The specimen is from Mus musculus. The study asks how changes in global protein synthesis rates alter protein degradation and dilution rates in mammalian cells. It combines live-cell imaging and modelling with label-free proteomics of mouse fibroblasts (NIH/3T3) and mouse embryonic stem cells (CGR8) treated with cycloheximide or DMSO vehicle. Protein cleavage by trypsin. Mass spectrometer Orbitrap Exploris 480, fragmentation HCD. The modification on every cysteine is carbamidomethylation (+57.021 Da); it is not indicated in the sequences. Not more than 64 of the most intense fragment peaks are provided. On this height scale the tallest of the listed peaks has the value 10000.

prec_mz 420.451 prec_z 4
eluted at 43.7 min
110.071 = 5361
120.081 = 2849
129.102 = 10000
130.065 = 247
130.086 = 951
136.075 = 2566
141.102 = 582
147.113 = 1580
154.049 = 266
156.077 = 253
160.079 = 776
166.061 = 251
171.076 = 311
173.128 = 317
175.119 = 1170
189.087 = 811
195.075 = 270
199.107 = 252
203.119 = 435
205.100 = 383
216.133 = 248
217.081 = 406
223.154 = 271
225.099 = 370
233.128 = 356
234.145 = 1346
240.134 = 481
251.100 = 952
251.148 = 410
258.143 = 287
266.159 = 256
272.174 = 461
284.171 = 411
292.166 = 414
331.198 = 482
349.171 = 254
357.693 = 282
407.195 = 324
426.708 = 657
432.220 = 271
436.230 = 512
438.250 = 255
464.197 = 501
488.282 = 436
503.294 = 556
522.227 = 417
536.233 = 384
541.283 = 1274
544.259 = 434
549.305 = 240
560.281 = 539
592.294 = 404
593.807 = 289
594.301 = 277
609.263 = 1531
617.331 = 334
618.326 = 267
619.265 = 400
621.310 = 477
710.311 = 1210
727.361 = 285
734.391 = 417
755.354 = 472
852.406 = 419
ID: DYKEYKPYKDDSK, good
Formula: C76H111N17O26 | Calculated mass: 1677.7886 Da | Bonds covered: 9 of 12 | Order taken from the database: D1-K3, Y5-K6
Fragment ions: 129.102: y1-H2O, 130.086: y1-NH3, 136.075: imm(Y), 147.113: y1, 216.133: y2-H2O, 234.145: y2, 251.100: a2, 349.171: y3, 407.195: b3, 426.708: y7++, 464.197: y4, 536.233: b4, 544.259: b8++, 549.305: int. KEYK, 592.294: y5, 755.354: y6, 852.406: y7